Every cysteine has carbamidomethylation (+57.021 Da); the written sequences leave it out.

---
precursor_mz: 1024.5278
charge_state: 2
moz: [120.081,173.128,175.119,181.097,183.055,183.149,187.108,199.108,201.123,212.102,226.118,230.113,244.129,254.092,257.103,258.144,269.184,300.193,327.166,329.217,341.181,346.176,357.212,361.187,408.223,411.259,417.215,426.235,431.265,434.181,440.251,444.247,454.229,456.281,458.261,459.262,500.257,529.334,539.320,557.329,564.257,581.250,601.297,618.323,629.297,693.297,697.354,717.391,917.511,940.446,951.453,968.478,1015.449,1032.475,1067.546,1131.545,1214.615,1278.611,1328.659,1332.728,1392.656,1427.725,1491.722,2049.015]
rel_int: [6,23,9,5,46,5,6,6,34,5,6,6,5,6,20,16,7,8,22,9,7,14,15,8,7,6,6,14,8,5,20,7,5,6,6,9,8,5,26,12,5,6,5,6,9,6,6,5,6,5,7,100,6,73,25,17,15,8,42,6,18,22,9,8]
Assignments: 175.119: y1 +R, 417.215: y3 +QN, 564.257: y4 +M[Oxidation], 693.297: y5 +E, 1032.475: y8 +PIE, 1131.545: y9 +V, 1278.611: y10 +F, 1392.656: y11 +N, 1491.722: y12 +V, 201.123: b2 +TV, 300.193: b3 +V, 444.247: b5 +SG, 557.329: b6 +L, 917.511: b9 +VNF, 500.257: y4-CH4SO, 629.297: y5-CH4SO, 968.478: y8-CH4SO, 1015.449: y8-NH3, 1067.546: y9-CH4SO, 1214.615: y10-CH4SO, 1328.659: y11-CH4SO, 1427.725: y12-CH4SO, 426.235: b5-H2O, 539.320: b6-H2O, 173.128: a2, 529.334: a6, 226.118: VSG-H2O internal, 244.129: VSG internal, 258.144: SGL internal, 357.212: VSGL internal, 361.187: VNF internal, 120.081: imm. F
Sequence: TVVSGLVNFVPIEEM[Oxidation]QNR
Chance of being right: 98%
Modified residues: oxidation on M15 | Molecular formula: C89H146N24O29S | Calculated monoisotopic mass: 2047.0408 Da | Precursor mass error: +0.1 ppm | Bond coverage: 12 of 17 | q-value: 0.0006 | Protein's organism: Spodoptera frugiperda | Observed mass: 2047.041 Da

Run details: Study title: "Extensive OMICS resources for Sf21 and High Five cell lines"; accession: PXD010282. Organisms in this study: Spodoptera frugiperda and Trichoplusia ni. Cleavage enzyme: trypsin. Fragments with a clear isotope pattern were recalculated as singly charged ions.